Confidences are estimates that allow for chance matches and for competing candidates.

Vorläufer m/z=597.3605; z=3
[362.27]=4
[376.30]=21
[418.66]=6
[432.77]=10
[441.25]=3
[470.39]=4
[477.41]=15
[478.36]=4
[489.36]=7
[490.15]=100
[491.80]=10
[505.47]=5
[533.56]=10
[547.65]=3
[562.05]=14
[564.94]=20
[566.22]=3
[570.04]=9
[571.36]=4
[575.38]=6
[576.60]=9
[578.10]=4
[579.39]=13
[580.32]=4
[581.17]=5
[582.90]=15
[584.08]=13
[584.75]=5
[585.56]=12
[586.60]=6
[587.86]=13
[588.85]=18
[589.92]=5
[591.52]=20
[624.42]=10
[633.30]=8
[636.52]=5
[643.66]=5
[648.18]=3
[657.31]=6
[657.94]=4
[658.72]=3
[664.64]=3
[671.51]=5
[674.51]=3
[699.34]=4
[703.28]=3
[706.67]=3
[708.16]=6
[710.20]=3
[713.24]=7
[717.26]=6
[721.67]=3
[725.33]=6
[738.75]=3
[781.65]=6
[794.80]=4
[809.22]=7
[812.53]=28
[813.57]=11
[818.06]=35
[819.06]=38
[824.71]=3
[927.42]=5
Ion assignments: 376.30: y1, 477.41: y2, 478.36: y2 isotope, 490.15: b4(2+), 533.56: b5(2+), 591.52: prec-H2O(3+), 624.42: y3, 812.53: y5, 813.57: y5 isotope
Sequence: (+229.16)-K(+229.16)YLDSTFTK(+229.16) 0.99
Modifications: a TMT 6/10/11-plex tag on the N-terminus, a TMT 6/10/11-plex tag on K1 and a TMT 6/10/11-plex tag on K9; Elemental formula: C75[13C]12H139N14[15N]3O22; Protein match: Coagulation factor V (F5, P12259); Protein's organism: Homo sapiens; Precursor neutral mass: 1789.060 Da

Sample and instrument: Taxonomy: Homo sapiens. The sample: extract: streptavidin enrichment of proximity-biotinylated plasma membrane proteins. Protease used: trypsin. The spectra come from Orbitrap Fusion Lumos, and fragmentation was by CID. Fragments were measured at unit resolution, so match them within 0.5 m/z.